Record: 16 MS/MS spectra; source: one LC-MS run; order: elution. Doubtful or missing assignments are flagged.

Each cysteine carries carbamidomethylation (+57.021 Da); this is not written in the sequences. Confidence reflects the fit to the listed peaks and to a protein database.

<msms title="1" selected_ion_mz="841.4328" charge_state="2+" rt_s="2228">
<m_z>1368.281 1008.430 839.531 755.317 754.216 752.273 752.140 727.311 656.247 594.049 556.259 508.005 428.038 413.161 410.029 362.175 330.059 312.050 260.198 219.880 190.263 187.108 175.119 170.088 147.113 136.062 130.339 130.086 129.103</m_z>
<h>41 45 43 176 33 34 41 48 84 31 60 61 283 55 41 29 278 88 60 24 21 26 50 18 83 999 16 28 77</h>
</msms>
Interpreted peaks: 147.11 y1 +K; 260.20 y2 +I; 413.16 b4; 656.25 b6 +QD; 755.32 b7 +V; 129.10 y1-H2O; 130.09 y1-NH3
Putative peptide: SGMHQDVPKDDVIIK, 0.90
Mods: none | Molecular formula: C72H120N20O24S | Stretches of unproven order: S1-H4, Q5-D6, P8-I13

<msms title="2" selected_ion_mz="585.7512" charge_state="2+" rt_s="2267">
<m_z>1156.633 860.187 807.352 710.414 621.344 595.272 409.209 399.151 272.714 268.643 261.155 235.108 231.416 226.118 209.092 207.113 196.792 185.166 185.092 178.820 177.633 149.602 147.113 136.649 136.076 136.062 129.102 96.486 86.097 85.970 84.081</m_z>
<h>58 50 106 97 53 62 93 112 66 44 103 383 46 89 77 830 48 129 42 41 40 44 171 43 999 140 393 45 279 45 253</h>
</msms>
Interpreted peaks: 147.11 y1 +K; 409.21 y3 +FD; 595.27 y5 +AD; 807.35 y7 +PD; 235.11 b2 +YA; 129.10 y1-H2O; 207.11 a2; 399.15 PDAD internal; 84.08 K-NH3 immonium; 136.08 Y immonium
Putative peptide: YAEPDADFDK, 0.85
Mods: none | Molecular formula: C52H71N11O20 | Stretches of unproven order: Y1-A2, P4-D5, A6-D7, F8-D9

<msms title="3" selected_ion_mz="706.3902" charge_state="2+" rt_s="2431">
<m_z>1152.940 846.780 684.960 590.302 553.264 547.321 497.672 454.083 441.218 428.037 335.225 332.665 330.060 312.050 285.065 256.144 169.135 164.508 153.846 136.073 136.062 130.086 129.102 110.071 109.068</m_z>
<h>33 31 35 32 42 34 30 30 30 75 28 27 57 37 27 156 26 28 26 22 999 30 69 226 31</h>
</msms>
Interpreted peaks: no ion series assigned
Putative peptide: no confident match

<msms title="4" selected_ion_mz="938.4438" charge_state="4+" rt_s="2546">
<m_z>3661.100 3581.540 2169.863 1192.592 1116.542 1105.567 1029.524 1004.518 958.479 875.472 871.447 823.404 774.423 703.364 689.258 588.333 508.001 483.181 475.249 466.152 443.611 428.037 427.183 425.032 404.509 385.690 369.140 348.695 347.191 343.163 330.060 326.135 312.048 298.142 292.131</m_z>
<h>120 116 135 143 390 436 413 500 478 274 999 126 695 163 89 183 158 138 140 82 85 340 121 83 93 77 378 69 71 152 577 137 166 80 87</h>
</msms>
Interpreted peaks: 347.19 y3 +AEK; 475.25 y4 +Q; 588.33 y5 +L; 703.36 y6 +D; 871.45 y8 +PA; 958.48 y9 +S; 1029.52 y10 +A; 1116.54 y11 +S; 343.16 b3 +QDV; 326.14 b3-NH3; 427.18 b4-NH3
Putative peptide: QDVTPATAEHQASAPAHAPDPVADEQSASPADLQAEK, 0.90
Mods: none | Molecular formula: C157H244N46O61 | Stretches of unproven order: Q1-V3, T4-Q26, P30-A31, A35-K37

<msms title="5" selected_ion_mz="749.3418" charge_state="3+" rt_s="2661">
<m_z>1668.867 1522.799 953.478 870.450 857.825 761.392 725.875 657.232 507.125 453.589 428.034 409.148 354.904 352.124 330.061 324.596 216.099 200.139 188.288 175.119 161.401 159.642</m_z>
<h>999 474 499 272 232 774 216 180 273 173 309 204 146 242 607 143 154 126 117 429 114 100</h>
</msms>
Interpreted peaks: no ion series assigned
Putative peptide: unknown

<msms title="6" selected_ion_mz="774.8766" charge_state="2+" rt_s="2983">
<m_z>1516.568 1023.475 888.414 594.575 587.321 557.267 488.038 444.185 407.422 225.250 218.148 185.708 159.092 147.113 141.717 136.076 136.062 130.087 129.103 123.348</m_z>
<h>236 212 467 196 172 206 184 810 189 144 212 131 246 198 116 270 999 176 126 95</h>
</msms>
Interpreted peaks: 147.11 y1 +K; 218.15 y2 +A; 444.19 b4; 557.27 b5 +L; 888.41 b8 +PAY; 129.10 y1-H2O; 130.09 y1-NH3; 136.08 Y immonium; 159.09 W immonium
Putative peptide: RDGDLPAYWADAAK, 0.90
Mods: none | Molecular formula: C69H101N19O22 | Stretches of unproven order: R1-D4, P6-Y8, W9-A12

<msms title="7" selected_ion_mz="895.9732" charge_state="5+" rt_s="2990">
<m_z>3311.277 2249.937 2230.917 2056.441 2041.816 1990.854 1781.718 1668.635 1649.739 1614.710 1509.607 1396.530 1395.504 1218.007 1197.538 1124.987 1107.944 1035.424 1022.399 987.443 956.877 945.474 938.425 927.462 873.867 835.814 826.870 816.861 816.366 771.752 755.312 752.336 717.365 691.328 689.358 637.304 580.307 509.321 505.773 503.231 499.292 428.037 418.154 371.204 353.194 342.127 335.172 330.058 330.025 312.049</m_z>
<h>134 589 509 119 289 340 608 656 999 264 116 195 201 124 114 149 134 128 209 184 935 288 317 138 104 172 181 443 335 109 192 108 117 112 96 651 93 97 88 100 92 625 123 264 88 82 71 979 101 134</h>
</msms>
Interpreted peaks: no ion series assigned
Putative peptide: unidentified

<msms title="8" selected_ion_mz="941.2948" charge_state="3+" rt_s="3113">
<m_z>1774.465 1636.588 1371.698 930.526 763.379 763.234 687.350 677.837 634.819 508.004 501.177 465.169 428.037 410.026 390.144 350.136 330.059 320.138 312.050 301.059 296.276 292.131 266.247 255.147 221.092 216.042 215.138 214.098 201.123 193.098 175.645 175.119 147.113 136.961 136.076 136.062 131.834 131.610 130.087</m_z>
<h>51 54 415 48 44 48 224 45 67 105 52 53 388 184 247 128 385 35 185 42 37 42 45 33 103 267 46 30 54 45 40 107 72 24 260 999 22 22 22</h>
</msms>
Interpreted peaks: no ion series assigned
Putative peptide: unassigned

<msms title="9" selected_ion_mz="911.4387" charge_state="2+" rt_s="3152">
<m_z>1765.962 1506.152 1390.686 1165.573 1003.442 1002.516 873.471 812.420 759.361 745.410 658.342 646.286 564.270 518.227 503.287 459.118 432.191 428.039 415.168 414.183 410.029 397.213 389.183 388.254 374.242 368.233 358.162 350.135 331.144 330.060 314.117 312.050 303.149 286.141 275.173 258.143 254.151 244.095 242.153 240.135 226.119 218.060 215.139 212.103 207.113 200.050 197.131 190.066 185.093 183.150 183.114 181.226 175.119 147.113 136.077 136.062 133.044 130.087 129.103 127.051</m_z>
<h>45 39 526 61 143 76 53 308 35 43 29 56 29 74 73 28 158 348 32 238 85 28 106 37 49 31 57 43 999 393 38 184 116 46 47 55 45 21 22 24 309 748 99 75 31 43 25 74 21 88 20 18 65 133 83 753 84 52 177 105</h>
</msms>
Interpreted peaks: 147.11 y1 +K; 275.17 y2 +Q; 388.25 y3 +L; 503.29 y4 +D; 745.41 y6 +LE; 873.47 y7 +Q; 1002.52 y8 +E; 1165.57 y9 +Y; 1390.69 y11 +PQ; 218.06 b2 +CG; 331.14 b3 +L; 432.19 b4 +T; 129.10 y1-H2O; 130.09 y1-NH3; 258.14 y2-NH3; 200.05 b2-H2O; 414.18 b4-H2O; 133.04 a1; 190.07 a2; 303.15 a3; 197.13 LT-H2O internal; 215.14 LT internal; 226.12 PQ internal; 242.15 QL internal; 358.16 LED internal; 389.18 PQY internal; 518.23 PQYE internal; 646.29 PQYEQ internal; 136.08 Y immonium
Putative peptide: CGLTPQYEQLEDLQK, 0.99
Mods: only the fixed ones | Molecular formula: C78H124N20O28S | Stretches of unproven order: C1-G2, P5-Q6, L10-E11

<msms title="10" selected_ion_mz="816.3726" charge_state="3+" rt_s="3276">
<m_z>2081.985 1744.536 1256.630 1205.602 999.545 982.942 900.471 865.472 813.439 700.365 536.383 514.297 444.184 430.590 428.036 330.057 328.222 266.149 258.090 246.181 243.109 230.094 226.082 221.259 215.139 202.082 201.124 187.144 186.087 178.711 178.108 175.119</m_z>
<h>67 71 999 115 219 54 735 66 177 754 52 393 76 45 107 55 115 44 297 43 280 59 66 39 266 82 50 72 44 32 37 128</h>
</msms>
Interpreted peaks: 175.12 y1 +R; 514.30 y4 +PIE; 700.37 y6 +GE; 813.44 y7 +L; 900.47 y8 +S; 999.55 y9 +V; 1256.63 y11 +PC; 202.08 b2 +SN; 444.18 b4 +QN; 201.12 SL internal; 230.09 PC-CO internal; 243.11 NQ internal; 258.09 PC internal
Putative peptide: SNQNTCINQMPCVSLGEPIER, 0.90
Mods: only the fixed ones | Molecular formula: C98H163N31O36S3 | Stretches of unproven order: S1-N2, Q3-N4, T5-M10, P11-C12, G16-E17, P18-E20

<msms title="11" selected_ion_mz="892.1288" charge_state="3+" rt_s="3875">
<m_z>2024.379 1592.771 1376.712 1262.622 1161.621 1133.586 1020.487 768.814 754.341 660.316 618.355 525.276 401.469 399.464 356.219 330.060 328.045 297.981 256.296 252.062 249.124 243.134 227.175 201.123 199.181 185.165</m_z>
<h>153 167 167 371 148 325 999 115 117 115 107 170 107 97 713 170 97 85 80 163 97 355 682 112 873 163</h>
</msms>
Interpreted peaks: no ion series assigned
Putative peptide: no peptide assigned

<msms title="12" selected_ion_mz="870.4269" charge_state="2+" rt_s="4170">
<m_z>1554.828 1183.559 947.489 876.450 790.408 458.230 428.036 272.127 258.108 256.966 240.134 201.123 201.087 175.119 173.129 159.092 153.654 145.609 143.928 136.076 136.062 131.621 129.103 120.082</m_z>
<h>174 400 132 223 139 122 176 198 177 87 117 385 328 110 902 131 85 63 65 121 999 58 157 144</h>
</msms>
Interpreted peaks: 175.12 y1 +R; 790.41 y6; 1183.56 y9 +TEY; 201.12 b2 +TV; 458.23 b5 +AEG; 173.13 a2; 201.09 AE internal; 258.11 AEG internal; 136.08 Y immonium; 159.09 W immonium
Putative peptide: TVAEGVTEYMAWLNR, 0.85
Mods: none | Molecular formula: C77H118N20O24S | Stretches of unproven order: T1-V2, A3-G5, T7-Y9, M10-N14

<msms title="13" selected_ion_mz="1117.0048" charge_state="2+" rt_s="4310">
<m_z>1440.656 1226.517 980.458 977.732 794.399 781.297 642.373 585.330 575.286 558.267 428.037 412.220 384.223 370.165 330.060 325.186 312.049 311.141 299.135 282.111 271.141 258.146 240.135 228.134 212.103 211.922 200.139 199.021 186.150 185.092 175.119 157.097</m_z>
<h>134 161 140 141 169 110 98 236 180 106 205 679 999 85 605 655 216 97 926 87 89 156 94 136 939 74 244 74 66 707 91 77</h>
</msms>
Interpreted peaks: 794.40 y6; 980.46 y8 +GE; 1226.52 y10 +MD; 185.09 b2 +SP; 299.14 b3 +N; 412.22 b4 +I; 575.29 b5 +Y; 258.15 y2-H2O; 282.11 b3-NH3; 157.10 a2; 271.14 a3; 384.22 a4; 325.19 PNI internal
Putative peptide: SPNIYFADVMDGEEEFIEK, 0.90
Mods: none | Molecular formula: C100H145N21O35S | Stretches of unproven order: S1-P2, F6-V9, M10-D11, G12-E13, E14-K19

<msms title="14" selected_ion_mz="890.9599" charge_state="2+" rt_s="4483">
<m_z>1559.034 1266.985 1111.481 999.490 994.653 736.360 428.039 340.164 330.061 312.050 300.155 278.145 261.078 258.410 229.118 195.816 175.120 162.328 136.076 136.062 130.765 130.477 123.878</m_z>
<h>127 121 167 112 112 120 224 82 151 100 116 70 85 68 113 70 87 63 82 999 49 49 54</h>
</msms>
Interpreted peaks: 175.12 y1 +R; 736.36 y6; 229.12 b2 +ID; 300.16 b3 +A
Putative peptide: IDAVAFVESIPFSETR, 0.85
Mods: none | Molecular formula: C81H125N19O26 | Stretches of unproven order: I1-D2, V4-I10, P11-T15

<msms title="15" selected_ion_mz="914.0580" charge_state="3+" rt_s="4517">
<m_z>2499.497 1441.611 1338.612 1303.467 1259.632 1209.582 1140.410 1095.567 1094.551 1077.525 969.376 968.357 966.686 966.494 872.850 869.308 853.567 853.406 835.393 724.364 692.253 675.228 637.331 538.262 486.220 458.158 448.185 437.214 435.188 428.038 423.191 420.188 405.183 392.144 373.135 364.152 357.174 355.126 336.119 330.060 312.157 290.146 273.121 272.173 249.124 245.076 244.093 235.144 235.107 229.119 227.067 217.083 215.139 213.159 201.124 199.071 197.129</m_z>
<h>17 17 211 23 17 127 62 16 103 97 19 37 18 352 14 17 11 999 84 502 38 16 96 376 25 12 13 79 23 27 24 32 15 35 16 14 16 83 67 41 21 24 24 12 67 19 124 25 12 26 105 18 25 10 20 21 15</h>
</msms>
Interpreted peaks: 290.15 y2 +DR; 437.21 y3 +F; 538.26 y4 +T; 637.33 y5 +V; 724.36 y6 +S; 853.41 y7 +E; 966.49 y8 +I; 1094.55 y9 +Q; 1209.58 y10 +D; 1338.61 y11 +E; 392.14 b3 +FED; 869.31 b7; 968.36 b8 +V; 1140.41 b10 +GD; 1303.47 b11 +Y; 273.12 y2-NH3; 420.19 y3-NH3; 835.39 y7-H2O; 1077.53 y9-NH3; 249.12 a2; 364.15 a3; 199.07 ES-H2O internal; 201.12 VT internal; 217.08 ES internal; 227.07 ED-H2O internal; 229.12 VE internal; 244.09 DQ internal; 245.08 ED internal; 336.12 GDY internal; 355.13 EDQ-H2O internal; 357.17 DQI internal; 373.14 EDQ internal; 435.19 VGDY internal; 448.19 SM(ox)NV internal; 486.22 EDQI internal
Putative peptide: FEDESM(ox)NVGDYVEDQIESVTFDR, 0.90; or YEDESMNVGDYVEDQIESVTFDR, 0.10
Different peptides fit this precursor.
Mods: oxidation on M6 | Molecular formula: C116H170N28O47S | Stretches of unproven order: F1-D3, E4-N7, G9-D10, D22-R23

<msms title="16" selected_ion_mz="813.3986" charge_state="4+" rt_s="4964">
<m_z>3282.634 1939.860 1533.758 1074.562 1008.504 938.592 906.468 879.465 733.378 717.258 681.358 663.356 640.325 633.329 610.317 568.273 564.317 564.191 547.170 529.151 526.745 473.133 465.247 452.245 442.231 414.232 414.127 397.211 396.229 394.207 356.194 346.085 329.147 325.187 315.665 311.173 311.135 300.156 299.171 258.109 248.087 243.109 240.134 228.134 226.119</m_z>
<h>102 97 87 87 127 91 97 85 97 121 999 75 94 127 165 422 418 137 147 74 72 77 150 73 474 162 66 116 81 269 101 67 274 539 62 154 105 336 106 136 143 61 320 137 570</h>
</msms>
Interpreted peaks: 248.09 y2 +ND; 564.19 y6; 329.15 b4; 442.23 b5 +L; 610.32 b7 +PA; 681.36 b8 +A; 906.47 b10 +PQ; 346.09 y3-NH3; 311.14 b4-H2O; 1074.56 b12-H2O; 228.13 GLG internal; 240.13 PAA internal; 243.11 NAG internal; 258.11 AGE internal; 299.17 ANL internal; 300.16 GEL internal; 325.19 PQV internal; 356.19 LNAG internal; 397.21 GELP internal; 465.25 PAAPQ internal; 564.32 PAAPQV internal
Putative peptide: AAGELPAAPQVSVEEASANLAELLNAGLGGSDND, 0.60

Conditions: Protein digestion was performed with trypsin.